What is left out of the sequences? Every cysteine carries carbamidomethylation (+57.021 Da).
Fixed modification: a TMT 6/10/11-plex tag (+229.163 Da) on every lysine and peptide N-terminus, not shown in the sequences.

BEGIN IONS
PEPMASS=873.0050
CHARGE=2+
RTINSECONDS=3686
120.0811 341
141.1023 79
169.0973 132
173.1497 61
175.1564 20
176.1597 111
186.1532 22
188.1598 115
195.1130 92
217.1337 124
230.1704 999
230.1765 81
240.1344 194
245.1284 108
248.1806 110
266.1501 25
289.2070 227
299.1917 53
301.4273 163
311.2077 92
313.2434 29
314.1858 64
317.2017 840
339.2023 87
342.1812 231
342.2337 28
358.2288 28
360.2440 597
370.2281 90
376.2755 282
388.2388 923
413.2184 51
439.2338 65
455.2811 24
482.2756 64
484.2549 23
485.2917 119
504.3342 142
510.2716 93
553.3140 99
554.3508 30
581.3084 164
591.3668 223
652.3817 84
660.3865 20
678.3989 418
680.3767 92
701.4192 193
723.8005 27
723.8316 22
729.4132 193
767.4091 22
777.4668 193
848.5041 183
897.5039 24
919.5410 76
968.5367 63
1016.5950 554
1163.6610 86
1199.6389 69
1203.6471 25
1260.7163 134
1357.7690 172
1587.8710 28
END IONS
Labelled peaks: 230.17 = whole tag, 388.24 = b2, 317.20 = b1, 360.24 = a2, 1016.60 = y8, 678.40 = y4, 120.08 = imm F, 376.28 = y1, 342.18 = int(PPF), 289.21 = a1, 591.37 = y3, 240.13 = int(PAA), 701.42 = a5, 777.47 = y5, 729.41 = b5, 848.50 = y6, 1357.77 = y11, 581.31 = int(PPFPAA), 504.33 = y2, 1260.72 = y10, 169.10 = int(AP), 217.13 = int(PF-28), 485.29 = b3, 245.13 = int(PF), 510.27 = int(PPFPA), 195.11 = int(PP), 370.23 = b2-18, 339.20 = int(PAAV), 1163.66 = y9, 141.10 = int(AP-28), 919.54 = y7, 439.23 = int(PPFP), 968.54 = b8, 413.22 = int(APPF), 266.15 = int(APP), 897.50 = b7, 484.25 = int(PFPAA), 660.39 = y4-18
Leading candidate: SAPPFPAAVSSQK
Confidence in the match: 0.99
Elemental formula: C74[13C]8H131N17[15N]2O22
Monoisotopic mass: 1743.9925 Da
Mass error: +1.7 ppm
Share of listed intensity explained: 85%
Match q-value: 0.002
Neutral mass: 1743.995 Da
Peptide ends: one end was not made by the enzyme
Stretches of unproven order: none

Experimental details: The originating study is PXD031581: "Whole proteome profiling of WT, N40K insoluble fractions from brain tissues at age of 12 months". Organism(s): Mus musculus. The sample: run type: fraction series; material: hippocampus; time: 12 months of age; extract: RIPA-insoluble fraction (8 M urea, 2% SDS); tmt mix: wild type and N40K transgenic; fraction: 15. The peptides result from digestion with trypsin. The spectra come from Q Exactive HF, and fragmentation was by HCD.